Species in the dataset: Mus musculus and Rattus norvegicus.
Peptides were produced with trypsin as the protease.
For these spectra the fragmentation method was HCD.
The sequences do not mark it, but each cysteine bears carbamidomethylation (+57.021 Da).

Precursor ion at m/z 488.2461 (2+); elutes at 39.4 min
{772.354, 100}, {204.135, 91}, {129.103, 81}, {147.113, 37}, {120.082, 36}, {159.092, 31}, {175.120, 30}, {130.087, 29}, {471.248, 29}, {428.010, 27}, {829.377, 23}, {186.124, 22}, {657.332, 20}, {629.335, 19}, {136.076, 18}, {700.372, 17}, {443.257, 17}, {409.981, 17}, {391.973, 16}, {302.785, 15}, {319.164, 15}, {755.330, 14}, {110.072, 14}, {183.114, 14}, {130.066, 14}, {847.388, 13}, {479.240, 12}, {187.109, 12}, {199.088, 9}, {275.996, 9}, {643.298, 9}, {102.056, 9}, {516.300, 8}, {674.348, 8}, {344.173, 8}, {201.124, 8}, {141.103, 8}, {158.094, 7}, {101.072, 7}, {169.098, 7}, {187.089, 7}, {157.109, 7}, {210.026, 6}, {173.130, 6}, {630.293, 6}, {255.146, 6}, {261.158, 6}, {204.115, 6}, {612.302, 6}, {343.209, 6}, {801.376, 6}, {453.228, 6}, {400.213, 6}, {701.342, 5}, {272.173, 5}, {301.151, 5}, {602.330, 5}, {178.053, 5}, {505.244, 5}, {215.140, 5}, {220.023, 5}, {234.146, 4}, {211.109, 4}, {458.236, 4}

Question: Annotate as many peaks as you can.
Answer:
772.354,b6
204.135,y2
129.103,y1-H2O
147.113,y1
159.092,W immonium
130.087,y1-NH3
471.248,b4
829.377,b7
186.124,y2-H2O
657.332,b5
629.335,a5
319.164,y3
755.330,b6-NH3
479.240,p-H2O²⁺
187.109,y2-NH3
801.376,y7-H2O
400.213,b3
301.151,y3-H2O
505.244,y4

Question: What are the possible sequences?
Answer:
* RGWAWDGK	0.99

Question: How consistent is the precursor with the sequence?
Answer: Theory gives m/z 488.2434; the error is then +5.5 ppm.

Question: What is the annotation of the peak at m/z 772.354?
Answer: The ion b6 accounts for m/z 772.354: the first 6 residues (RGWAWD), charge 1+.